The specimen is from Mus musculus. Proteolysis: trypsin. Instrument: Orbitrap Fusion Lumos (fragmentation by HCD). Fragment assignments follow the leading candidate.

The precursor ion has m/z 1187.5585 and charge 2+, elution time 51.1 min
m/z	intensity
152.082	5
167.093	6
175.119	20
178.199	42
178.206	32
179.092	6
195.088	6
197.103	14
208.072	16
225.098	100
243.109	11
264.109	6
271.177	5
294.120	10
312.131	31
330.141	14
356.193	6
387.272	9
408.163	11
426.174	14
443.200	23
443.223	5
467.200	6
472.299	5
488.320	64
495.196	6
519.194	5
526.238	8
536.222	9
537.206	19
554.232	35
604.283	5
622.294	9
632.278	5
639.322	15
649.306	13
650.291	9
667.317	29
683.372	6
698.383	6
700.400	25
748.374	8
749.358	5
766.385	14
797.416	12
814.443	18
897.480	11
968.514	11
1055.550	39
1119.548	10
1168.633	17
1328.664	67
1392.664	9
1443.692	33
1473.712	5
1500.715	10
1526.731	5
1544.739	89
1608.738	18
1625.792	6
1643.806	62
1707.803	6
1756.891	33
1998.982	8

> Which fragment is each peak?
175.119 [y1] | 197.103 [a2] | 225.098 [b2] | 243.109 [int. NQ] | 271.177 [y2-NH3] | 294.120 [b3-H2O] | 312.131 [b3] | 330.141 [int. SNQ] | 356.193 [int. NQL] | 387.272 [y3] | 408.163 [b4-H2O] | 426.174 [b4] | 443.223 [int. SNQL] | 467.200 [int. HSNQ] | 488.320 [y4] | 526.238 [a5] | 536.222 [b5-H2O] | 537.206 [b5-NH3] | 554.232 [b5] | 639.322 [a6] | 649.306 [b6-H2O] | 650.291 [b6-NH3] | 667.317 [b6] | 683.372 [y6-NH3] | 700.400 [y6] | 748.374 [b7-H2O] | 749.358 [b7-NH3] | 766.385 [b7] | 797.416 [y7-NH3] | 814.443 [y7] | 897.480 [y8-CH4SO] | 968.514 [y9-CH4SO] | 1055.550 [y10-CH4SO] | 1119.548 [y10] | 1168.633 [y11-CH4SO] | 1328.664 [y12-CH4SO] | 1392.664 [y12] | 1443.692 [y13-CH4SO] | 1544.739 [y14-CH4SO] | 1608.738 [y14] | 1643.806 [y15-CH4SO] | 1707.803 [y15] | 1756.891 [y16-CH4SO] | 1998.982 [y18-CH4SO]

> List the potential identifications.
SHSNQLVTDC(cam)ISAM(ox)NPDTVLR
Match probability: 0.99
Could also be: none close